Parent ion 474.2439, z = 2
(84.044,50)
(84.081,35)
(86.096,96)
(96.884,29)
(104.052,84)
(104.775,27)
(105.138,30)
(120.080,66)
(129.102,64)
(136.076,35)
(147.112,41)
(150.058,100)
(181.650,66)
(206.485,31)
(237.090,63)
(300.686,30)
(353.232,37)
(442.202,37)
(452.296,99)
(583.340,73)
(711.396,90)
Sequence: RPVVMQSM
Confidence: 99%
Modifications: none
Precursor error: +0.4 ppm
Share of listed intensity explained: 50%
Cleavages seen: 5 of 7
Observed mass: 946.473 Da
Order not shown by the fragments: R1-V3
Ion assignments: 150.058 [y1] | 237.090 [y2] | 353.232 [b3] | 452.296 [b4] | 583.340 [b5] | 711.396 [b6] | 84.044 [imm Q-NH3] | 104.052 [imm M]

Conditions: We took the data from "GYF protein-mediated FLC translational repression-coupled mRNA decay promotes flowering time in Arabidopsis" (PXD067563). Sample from Arabidopsis thaliana. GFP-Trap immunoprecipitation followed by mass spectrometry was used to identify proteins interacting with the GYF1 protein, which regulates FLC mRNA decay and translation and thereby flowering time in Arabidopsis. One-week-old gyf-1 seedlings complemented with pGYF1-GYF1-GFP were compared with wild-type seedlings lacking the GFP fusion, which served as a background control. Sample conditions: material: seedlings; time: 1 week old; genotype: wild type; treatment: GFP-Trap pull-down; extract: GFP-Trap immunoprecipitate, on-bead digest. Cleaved with trypsin. Instrument = Orbitrap Eclipse; fragmentation = HCD.